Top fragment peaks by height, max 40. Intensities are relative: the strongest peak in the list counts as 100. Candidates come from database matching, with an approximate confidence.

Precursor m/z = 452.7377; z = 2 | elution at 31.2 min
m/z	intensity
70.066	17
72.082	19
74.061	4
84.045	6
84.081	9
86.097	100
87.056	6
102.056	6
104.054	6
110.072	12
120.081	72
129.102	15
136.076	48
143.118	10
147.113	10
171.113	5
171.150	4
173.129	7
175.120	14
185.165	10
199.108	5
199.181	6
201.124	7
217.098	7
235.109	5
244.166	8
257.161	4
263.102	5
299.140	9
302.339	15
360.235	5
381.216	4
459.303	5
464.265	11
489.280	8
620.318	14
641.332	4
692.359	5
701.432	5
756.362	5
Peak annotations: imm L/I at 86.097, y5 at 620.318, y1 at 175.120, y4 at 489.280, imm M at 104.054, a1 at 87.056, a3 at 257.161
Best candidate: [Carbamyl]-AGIMLNSR (confidence 35%)

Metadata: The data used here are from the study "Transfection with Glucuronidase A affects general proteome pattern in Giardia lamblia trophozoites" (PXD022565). Source organism: Giardia duodenalis assemblage B. Conditions of this sample: strain: WBC6; material: trophozoites; genotype: wild type (untransfected); medium: modified TYI-S-33. enzyme=trypsin. How were the spectra acquired? On Q Exactive HF, using HCD.